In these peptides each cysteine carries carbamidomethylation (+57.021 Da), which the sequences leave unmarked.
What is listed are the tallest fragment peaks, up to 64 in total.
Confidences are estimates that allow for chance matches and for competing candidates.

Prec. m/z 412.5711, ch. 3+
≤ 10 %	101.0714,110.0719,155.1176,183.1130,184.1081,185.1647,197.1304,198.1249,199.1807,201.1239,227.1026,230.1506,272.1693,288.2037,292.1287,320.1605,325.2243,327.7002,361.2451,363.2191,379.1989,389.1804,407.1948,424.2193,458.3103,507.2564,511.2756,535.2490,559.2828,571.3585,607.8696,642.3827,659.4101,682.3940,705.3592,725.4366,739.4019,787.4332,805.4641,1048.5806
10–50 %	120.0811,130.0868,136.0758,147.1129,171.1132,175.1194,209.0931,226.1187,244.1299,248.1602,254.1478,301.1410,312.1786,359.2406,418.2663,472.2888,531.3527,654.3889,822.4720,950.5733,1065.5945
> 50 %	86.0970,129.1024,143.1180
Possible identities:
1) GLDKYQLGLTK (99%)
Elemental formula: C56H94N14O17 | Monoisotopic mass: 1234.6921 Da | Share of listed intensity explained: 68% | Cleavages seen: 9 of 10 | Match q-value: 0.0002
Assigned peaks: 86.0970 [imm. L/I], 101.0714 [imm. Q], 129.1024 [y1-H2O], 130.0868 [y1-NH3], 136.0758 [imm. Y], 143.1180 [a2], 147.1129 [y1], 171.1132 [b2], 201.1239 [y4-NH3^2], 230.1506 [y2-H2O], 244.1299 [DK internal], 248.1602 [y2], 292.1287 [YQ internal], 361.2451 [y3], 407.1948 [DKY internal], 418.2663 [y4], 531.3527 [y5], 535.2490 [DKYQ internal], 559.2828 [b5-H2O], 642.3827 [y6-NH3], 659.4101 [y6], 705.3592 [b6], 822.4720 [y7], 950.5733 [y8], 1065.5945 [y9]

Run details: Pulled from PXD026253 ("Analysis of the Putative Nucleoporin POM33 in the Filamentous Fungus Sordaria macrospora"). The sample under study is from Sordaria macrospora. The sample: material: mycelium; medium: biomalt maize medium (BMM), liquid; time: 3 days growth; extract: anti-TagRFP-T pulldown, in-gel tryptic digest. Digestion protease: trypsin. The mass spectrometer was Q Exactive HF. Fragment m/z values are singly charged equivalents where a charge could be assigned, and as recorded otherwise.